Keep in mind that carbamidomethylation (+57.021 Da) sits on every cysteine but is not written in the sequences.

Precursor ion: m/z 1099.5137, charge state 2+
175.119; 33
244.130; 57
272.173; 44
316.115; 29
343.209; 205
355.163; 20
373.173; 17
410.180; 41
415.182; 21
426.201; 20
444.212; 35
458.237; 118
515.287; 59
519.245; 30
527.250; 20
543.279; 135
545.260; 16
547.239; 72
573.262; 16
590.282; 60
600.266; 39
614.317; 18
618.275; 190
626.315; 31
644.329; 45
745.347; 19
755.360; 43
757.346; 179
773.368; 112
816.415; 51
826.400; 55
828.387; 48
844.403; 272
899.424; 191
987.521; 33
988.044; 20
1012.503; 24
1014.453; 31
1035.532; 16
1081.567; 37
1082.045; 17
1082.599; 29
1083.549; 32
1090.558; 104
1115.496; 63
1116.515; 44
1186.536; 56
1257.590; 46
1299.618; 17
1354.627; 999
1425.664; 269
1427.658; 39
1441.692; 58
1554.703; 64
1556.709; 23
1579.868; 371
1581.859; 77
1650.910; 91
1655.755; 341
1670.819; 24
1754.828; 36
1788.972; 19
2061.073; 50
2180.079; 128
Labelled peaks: 175.119 y1 | 272.173 y2 | 343.209 y3 | 458.237 y4 | 573.262 y5 | 757.346 y7 | 828.387 y8 | 899.424 y9 | 1014.453 y10 | 1115.496 y11 | 1186.536 y12 | 1257.590 y13 | 1354.627 y14 | 1425.664 y15 | 1554.703 y16 | 1655.755 y17 | 1754.828 y18 | 244.130 b2 | 373.173 b3 | 444.212 b4 | 543.279 b5 | 644.329 b6 | 773.368 b7 | 844.403 b8 | 1012.503 b10 | 1083.549 b11 | 1299.618 b13 | 1441.692 b15 | 355.163 b3-H2O | 426.201 b4-H2O | 626.315 b6-H2O | 755.360 b7-H2O | 826.400 b8-H2O | 515.287 a5 | 816.415 a8 | 316.115 int DEA | 415.182 int DEAV | 527.250 int PAATDA
Best hit: KDEAVTEAPAATDAAPSDDAPR (prob. 99%)
Modified residues: none
Theoretical neutral mass: 2197.0135 Da
Mass error: -0.3 ppm
Explained intensity: 71%
Backbone bonds with an ion: 19 of 21
Species: Streptomyces rimosus
Observed mass: 2197.013 Da

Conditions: This sample is of Streptomyces rimosus subsp. rimosus origin. Recorded for this sample: material: cells. The proteins had been digested by trypsin. Measurements were performed with Q Exactive HF as the instrument. Fragments with a clear isotope pattern were recalculated as singly charged ions.